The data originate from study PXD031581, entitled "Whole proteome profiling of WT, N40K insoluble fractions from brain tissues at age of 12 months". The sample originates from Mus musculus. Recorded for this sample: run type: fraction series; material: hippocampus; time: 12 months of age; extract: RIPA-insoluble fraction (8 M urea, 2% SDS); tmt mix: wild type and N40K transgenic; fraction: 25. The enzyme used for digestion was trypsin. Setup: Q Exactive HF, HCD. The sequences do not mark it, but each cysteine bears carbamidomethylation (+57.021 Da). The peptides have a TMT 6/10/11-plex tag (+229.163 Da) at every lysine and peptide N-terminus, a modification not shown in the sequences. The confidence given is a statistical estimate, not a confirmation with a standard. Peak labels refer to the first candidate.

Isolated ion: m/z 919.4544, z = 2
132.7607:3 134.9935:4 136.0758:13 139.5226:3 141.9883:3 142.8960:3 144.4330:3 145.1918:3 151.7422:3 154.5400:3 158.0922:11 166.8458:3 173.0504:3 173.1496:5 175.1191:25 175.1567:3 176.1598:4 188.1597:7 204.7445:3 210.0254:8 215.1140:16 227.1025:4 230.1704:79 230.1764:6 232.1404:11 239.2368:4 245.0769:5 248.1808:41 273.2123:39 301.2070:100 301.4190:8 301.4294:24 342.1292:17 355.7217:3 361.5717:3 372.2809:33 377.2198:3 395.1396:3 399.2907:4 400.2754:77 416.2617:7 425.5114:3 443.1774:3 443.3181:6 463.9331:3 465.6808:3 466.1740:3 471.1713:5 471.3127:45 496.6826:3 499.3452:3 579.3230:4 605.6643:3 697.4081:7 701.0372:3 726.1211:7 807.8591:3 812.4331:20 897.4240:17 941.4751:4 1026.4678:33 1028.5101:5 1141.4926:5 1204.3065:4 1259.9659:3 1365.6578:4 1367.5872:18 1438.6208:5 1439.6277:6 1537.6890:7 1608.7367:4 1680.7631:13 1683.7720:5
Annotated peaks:
301.2070,b1
230.1704,tag ion
400.2754,b2
471.3127,b3
273.2123,a1
1026.4678,y9
372.2809,a2
175.1191,y1
812.4331,b6
1367.5872,y12
897.4240,y8
342.1292,int(PED)
215.1140,y2-NH3
136.0758,imm. Y
232.1404,y2
158.0922,y1-NH3
697.4081,b5
416.2617,y4
1537.6890,y14
1439.6277,y13 isotope
443.3181,a3
1438.6208,y13
245.0769,int(ED)
1141.4926,y10
471.1713,int(PEDE)
1028.5101,b8
941.4751,b7
227.1025,int(PE)
579.3230,y5
466.1740,int(CAYA)
395.1396,int(CAY)
Leading candidate: AVAPEDESCAYALGR
Match probability: 0.99
Modified residues: only the fixed ones; Chemical formula: C75[13C]4H125N20[15N]O27S; Monoisotopic mass: 1836.8879 Da; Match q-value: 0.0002; Precursor neutral mass: 1836.894 Da; Order not shown by the fragments: P4-E5, C9-A10, A12-L13